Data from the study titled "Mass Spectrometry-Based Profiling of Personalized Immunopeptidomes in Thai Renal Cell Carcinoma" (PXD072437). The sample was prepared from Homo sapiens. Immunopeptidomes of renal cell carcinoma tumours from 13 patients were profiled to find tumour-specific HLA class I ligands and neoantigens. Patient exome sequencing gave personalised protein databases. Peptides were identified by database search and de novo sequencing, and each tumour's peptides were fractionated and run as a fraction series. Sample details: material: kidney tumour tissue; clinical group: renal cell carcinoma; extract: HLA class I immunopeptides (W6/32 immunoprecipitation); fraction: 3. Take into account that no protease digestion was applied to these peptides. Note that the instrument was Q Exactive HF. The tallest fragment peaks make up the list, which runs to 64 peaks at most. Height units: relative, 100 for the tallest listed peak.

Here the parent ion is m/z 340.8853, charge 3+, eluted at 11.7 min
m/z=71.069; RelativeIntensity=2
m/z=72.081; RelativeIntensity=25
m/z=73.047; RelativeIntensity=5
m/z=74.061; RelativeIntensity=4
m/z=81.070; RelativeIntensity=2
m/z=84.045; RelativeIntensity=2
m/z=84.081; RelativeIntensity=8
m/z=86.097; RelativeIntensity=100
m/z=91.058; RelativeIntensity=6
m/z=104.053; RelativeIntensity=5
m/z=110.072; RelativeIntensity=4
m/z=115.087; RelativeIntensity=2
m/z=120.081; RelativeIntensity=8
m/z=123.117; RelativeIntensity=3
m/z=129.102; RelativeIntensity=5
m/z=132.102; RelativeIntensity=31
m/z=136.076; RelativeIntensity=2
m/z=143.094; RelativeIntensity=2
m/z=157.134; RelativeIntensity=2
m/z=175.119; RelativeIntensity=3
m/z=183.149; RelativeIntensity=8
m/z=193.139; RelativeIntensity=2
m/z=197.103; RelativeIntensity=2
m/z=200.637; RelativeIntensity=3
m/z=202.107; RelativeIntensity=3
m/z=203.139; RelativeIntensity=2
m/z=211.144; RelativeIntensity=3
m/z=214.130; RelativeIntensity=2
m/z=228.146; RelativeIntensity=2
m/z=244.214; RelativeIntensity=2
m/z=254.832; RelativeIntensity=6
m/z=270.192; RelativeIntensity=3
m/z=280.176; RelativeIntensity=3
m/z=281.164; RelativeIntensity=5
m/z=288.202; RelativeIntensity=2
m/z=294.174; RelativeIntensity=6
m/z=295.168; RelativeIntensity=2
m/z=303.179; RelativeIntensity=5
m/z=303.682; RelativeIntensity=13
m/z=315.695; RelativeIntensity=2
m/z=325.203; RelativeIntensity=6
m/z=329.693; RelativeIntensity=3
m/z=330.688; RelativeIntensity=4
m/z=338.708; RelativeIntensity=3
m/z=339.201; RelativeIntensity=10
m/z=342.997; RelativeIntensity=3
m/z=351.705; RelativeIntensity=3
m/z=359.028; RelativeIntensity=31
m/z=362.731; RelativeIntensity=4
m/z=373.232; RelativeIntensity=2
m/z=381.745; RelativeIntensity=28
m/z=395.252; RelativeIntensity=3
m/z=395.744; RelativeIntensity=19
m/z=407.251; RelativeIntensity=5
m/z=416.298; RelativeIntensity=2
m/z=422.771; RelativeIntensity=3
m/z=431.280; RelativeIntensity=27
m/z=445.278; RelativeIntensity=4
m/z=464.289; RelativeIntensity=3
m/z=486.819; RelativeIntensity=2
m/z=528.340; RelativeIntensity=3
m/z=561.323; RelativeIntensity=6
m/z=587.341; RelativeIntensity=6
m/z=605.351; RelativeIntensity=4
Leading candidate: GRHVRALVL
Certainty: 98%
Modified residues: none; Formula: C45H81N17O10; Share of listed intensity explained: 45%; Backbone bonds with an ion: 5 of 8; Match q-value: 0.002; Protein: Ubiquitin-like modifier-activating enzyme 1 (UBA1, P22314); Protein positions: 1028-1036; Measured neutral mass: 1019.634 Da
Identified fragments: imm V (72.081) | imm L/I (86.097) | imm H (110.072) | y1 (132.102) | b2-17 (197.103) | b2 (214.130) | internal RA (228.146) | b5-17(2+) (295.168) | b5(2+) (303.682) | b6-17(2+) (330.688) | b6(2+) (339.201) | b7(2+) (395.744) | b8(2+) (445.278)